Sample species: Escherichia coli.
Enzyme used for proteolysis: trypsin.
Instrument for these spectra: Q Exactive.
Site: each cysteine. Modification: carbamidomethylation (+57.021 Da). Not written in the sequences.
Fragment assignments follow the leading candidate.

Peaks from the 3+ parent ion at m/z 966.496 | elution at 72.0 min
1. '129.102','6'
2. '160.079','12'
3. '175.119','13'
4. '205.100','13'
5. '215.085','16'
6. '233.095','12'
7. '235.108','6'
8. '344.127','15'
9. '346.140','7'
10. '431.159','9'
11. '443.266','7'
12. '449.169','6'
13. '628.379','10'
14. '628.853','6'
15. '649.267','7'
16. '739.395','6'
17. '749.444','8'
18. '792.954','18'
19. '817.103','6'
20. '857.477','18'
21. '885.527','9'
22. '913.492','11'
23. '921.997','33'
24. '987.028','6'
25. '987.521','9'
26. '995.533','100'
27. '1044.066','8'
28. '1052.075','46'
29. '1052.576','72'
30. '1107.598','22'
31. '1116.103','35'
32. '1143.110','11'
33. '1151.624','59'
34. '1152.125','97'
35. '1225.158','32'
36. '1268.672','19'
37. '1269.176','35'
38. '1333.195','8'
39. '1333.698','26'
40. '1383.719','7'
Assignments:
175.119,y1 +R
628.379,y6
885.527,y8 +TR
443.266,y8^2
628.853,y11^2 +EIE
749.444,y13^2 +LK
792.954,y14^2 +S
857.477,y15^2 +E
921.997,y16^2 +E
995.533,y17^2 +F
1052.075,y18^2 +L
1116.103,y19^2 +Q
1151.624,y20^2 +A
1225.158,y21^2 +F
1268.672,y22^2 +S
1333.195,y23^2 +E
1383.719,y24^2 +T
233.095,b2 +MT
449.169,b4 +ES
913.492,y16-NH3^2
987.028,y17-NH3^2
1107.598,y19-NH3^2
1143.110,y20-NH3^2
215.085,b2-H2O
344.127,b3-H2O
431.159,b4-H2O
649.267,b6-H2O
205.100,a2
235.108,internal SF
987.521,y17-NH3^2+i
1052.576,y18^2+i
1152.125,y20^2+i
1269.176,y22^2+i
Match: MTESFAQLFEESLKEIETRPGSIVR
Reliability: 99%
Matched intensity: 92%
Backbone bonds with an ion: 16 of 24
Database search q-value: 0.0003
From protein: Small ribosomal subunit protein bS1 (rpsA, P0AG69)
Taxon: Escherichia coli
Neutral mass: 2896.466 Da
Order not shown by the fragments: L13-K14, E15-E17, T18-R19, P20-V24